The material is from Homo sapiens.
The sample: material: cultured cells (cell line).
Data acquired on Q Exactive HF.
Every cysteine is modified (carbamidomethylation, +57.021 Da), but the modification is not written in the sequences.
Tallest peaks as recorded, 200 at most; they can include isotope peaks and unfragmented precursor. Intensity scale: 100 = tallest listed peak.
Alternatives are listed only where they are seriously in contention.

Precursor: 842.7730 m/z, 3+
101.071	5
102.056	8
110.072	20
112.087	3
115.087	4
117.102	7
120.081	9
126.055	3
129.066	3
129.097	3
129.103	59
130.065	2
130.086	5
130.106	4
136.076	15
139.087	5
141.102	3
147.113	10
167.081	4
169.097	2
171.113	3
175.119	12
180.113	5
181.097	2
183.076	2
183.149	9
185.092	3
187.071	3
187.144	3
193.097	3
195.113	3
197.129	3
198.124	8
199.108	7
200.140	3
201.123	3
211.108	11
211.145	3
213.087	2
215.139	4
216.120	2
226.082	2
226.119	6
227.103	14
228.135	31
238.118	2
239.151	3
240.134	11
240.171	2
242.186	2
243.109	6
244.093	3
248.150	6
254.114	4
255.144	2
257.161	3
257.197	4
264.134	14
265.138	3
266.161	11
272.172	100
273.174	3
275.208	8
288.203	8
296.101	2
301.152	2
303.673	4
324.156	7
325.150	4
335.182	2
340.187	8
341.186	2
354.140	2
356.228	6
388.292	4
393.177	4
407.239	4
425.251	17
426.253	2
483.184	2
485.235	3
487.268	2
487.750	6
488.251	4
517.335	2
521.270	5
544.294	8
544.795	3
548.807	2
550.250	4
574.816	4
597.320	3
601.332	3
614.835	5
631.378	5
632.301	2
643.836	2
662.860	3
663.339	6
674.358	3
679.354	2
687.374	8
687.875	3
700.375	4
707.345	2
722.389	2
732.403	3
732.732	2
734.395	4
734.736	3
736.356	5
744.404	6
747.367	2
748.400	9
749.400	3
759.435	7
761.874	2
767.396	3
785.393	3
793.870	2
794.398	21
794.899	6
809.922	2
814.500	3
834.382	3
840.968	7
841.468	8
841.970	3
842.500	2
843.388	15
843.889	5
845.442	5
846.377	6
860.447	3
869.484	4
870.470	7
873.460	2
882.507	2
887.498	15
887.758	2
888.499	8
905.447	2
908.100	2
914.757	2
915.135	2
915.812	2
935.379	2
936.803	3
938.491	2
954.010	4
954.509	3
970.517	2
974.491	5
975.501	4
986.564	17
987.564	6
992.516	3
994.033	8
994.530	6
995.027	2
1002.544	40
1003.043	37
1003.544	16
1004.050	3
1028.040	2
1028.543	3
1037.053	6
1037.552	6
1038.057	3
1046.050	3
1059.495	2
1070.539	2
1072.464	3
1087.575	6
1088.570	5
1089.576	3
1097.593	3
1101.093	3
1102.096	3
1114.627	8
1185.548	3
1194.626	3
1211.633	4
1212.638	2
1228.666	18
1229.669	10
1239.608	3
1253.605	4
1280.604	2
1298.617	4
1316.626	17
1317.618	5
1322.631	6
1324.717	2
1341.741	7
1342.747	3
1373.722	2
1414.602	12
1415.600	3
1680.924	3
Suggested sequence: VQKS(ph)PPEPEIINQVQQNELKK
Probability: 99%
Also possible: none
Modifications: phosphorylation on S4
Formula: C107H181N30O38P
Precursor error: +3.2 ppm
Share of listed intensity explained: 48%
Protein match: Phosphatidylinositide phosphatase SAC2 (INPP5F, Q9Y2H2)
Residues: 1100-1120
Neutral mass: 2525.297 Da
Residues the ladder does not order: V1-Q2, P6-E7, P8-E9
Peak identities: 129.103 is y1-H2O | 1002.544 is y17 2+ | 1003.043 is y17 2+ isotope | 228.135 is b2 | 1228.666 is y10 | 425.251 is b4-H3PO4 | 986.564 is y8 | 1003.544 is y17 2+ 2nd isotope | 887.498 is y7 | 211.108 is b2-NH3 | 1229.669 is y10 isotope | 147.113 is y1 | 748.400 is b7-H3PO4 | 340.187 is int PEI | 994.033 is y17-NH3 2+ | 102.056 is imm(E) | 544.294 is b10-H3PO4 2+ | 841.468 is y14 2+ isotope | 275.208 is y2 | 1114.627 is y9 | 888.499 is y7 isotope | 840.968 is y14 2+ | 1341.741 is y11 | 324.156 is int PPE | 870.470 is y7-NH3 | 759.435 is y6 | 1087.575 is b10-H3PO4 | 487.750 is b9-H3PO4 2+ | 1037.552 is y18-H3PO4 2+ isotope | 994.530 is y17-NH3 2+ isotope | 663.339 is int PPEPEI | 356.228 is b3 | 1037.053 is y18-H3PO4 2+ | 846.377 is b7 | 987.564 is y8 isotope | 101.071 is imm(Q) | 1088.570 is b10-H3PO4 isotope | 614.835 is y10 2+ | 845.442 is b8-H3PO4 | 130.086 is y1-NH3 | 974.491 is b9-H3PO4 | 631.378 is y5 | 388.292 is y3 | 954.010 is y16 2+ | 1211.633 is y10-NH3 | 550.250 is int PPEPE | 488.251 is b9-H3PO4 2+ isotope | 130.106 is y1-H2O isotope | 257.197 is y2-H2O | 869.484 is y7-H2O | 975.501 is b9-H3PO4 isotope | 841.970 is y14 2+ 2nd isotope | 1185.548 is b10 | 1004.050 is y17 2+ 3rd isotope | 749.400 is b7-H3PO4 isotope | 1097.593 is y9-NH3 | 485.235 is int QNEL | 1680.924 is y14 | 1101.093 is y19-H3PO4 2+ | 1038.057 is y18-H3PO4 2+ 2nd isotope | 1089.576 is b10-H3PO4 2nd isotope | 544.795 is b10-H3PO4 2+ isotope | 200.140 is a2 | 1342.747 is y11 isotope | 954.509 is y16 2+ isotope | 662.860 is y11-NH3 2+ | 1072.464 is b9 | 426.253 is b4-H3PO4 isotope | 995.027 is y17-NH3 2+ 2nd isotope | 1324.717 is y11-NH3 | 761.874 is b13-H2O 2+ | 517.335 is y4 | 341.186 is int PEI isotope | 548.807 is y9-H2O 2+ | 1212.638 is y10-NH3 isotope